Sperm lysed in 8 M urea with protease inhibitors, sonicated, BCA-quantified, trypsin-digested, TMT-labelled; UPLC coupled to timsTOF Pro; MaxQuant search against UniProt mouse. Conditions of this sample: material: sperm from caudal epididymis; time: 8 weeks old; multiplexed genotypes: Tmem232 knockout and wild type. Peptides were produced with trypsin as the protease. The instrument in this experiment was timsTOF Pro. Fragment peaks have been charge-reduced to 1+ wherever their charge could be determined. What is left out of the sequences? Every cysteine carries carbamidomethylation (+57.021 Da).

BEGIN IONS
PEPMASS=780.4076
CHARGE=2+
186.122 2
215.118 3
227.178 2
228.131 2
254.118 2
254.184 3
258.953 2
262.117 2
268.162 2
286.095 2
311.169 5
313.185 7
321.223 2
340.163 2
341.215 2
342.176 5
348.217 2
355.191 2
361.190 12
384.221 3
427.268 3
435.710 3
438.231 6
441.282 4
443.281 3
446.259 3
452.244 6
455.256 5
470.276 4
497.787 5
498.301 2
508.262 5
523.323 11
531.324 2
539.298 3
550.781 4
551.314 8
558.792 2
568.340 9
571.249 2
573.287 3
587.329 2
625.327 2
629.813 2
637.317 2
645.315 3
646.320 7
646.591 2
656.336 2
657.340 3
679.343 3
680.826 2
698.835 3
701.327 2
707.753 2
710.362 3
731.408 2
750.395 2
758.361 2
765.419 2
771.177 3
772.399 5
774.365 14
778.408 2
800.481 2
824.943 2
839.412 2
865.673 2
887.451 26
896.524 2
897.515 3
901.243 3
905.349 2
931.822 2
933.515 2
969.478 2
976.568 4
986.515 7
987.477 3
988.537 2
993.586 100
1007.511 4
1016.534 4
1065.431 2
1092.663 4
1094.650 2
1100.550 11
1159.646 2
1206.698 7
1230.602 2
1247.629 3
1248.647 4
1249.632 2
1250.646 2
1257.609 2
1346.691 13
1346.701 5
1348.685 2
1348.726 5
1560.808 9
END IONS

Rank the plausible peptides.
1. NVVFNVIEHFWR (prob. 99%)

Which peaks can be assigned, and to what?
y2 = 361.190, y3 = 508.262, y4 = 645.315, y5 = 774.365, y6 = 887.451, y7 = 986.515, y8 = 1100.550, y8^2 = 550.781, y9 = 1247.629, y10 = 1346.701, b3 = 313.185, y6-NH3^2 = 435.710, y7-NH3 = 969.478, y9-NH3 = 1230.602, b6-NH3 = 656.336, a2 = 186.122

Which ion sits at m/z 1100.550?
The peak at m/z 1100.550 is assigned to y8, which represents the last 8 residues (NVIEHFWR), charge 1+.

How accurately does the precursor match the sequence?
Since the calculated m/z is 780.4095, the error works out to -2.5 ppm.